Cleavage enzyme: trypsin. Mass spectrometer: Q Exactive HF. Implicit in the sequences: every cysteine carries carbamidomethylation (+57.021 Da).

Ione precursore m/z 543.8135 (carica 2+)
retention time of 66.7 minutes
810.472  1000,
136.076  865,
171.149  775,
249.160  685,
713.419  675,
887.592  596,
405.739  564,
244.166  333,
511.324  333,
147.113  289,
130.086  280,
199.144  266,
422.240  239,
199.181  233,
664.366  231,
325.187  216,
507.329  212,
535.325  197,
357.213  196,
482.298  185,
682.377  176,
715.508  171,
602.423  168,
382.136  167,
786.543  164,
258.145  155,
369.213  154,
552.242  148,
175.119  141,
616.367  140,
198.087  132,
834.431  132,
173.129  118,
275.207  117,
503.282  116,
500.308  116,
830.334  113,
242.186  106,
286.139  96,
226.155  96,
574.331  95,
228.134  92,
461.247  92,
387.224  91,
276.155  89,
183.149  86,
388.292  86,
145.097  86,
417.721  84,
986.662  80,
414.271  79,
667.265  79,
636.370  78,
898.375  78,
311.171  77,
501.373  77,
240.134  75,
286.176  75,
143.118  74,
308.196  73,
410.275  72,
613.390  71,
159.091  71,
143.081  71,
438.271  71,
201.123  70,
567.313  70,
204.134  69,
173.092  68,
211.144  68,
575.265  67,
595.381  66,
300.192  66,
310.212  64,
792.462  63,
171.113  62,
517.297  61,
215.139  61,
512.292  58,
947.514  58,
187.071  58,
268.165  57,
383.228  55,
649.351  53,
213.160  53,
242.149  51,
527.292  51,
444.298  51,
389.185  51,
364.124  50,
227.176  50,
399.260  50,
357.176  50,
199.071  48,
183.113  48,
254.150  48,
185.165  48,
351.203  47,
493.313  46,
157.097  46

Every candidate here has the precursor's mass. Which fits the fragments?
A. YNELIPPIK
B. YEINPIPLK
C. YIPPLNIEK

The answer is C. How many b and y ions does each candidate match? 1 for A, 1 for B and 8 for C.

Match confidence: secure, 99%
Peak labels: y1-NH3 130.086; Y immonium 136.076; y1 147.113; a2 249.160; y2-H2O 258.145; y2 276.155; int(IPP) 308.196; int(PLN) 325.187; int(NIE) 357.176; y6^2+ 357.213; y7^2+ 405.739; int(PPLN) 422.240; int(PLNI) 438.271; y4 503.282; int(PPLNI) 535.325; int(PLNIE) 567.313; y5 616.367; int(PPLNIE) 664.366; y6 713.419; y7-H2O 792.462; y7 810.472